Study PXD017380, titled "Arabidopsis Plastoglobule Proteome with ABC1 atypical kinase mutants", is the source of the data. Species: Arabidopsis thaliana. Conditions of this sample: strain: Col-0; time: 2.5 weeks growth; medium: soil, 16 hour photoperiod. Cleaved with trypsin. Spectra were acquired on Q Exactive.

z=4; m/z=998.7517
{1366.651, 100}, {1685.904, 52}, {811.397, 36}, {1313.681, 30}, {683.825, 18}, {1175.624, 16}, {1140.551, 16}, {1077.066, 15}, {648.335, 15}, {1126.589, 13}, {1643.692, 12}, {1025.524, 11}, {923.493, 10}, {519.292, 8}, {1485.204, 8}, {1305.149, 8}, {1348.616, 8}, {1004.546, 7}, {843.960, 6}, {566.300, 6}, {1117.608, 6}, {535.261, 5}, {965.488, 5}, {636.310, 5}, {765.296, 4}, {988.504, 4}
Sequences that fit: {"SGINYTIVRPGGLKNDPPTGNVVM[Oxidation]EPEDTLYEGSISR": "very likely, 90%"}
Mods: oxidation on M24
Elemental formula: C172H275N47O60S
Precursor mass error: +3.6 ppm
Source protein: Uncharacterized protein At2g34460, chloroplastic (At2g34460, Q8H124)
Residues: 200-236
Neutral mass: 3990.978 Da
Order taken from the database: S1-Y5, I7-R9, P10-D16, P17-V23, M24-E25, P26-E27, T29-L30, G33-R37
Peak labels: y5 519.292 | y6 648.335 | y7 811.397 | y9 1025.524 | y10 1140.551 | y12 1366.651 | y12++ 683.825 | b5 535.261 | b6 636.310 | b9 1004.546 | b16 1685.904 | b23++ 1175.624 | b25++ 1313.681 | y12-H2O 1348.616 | b25-NH3++ 1305.149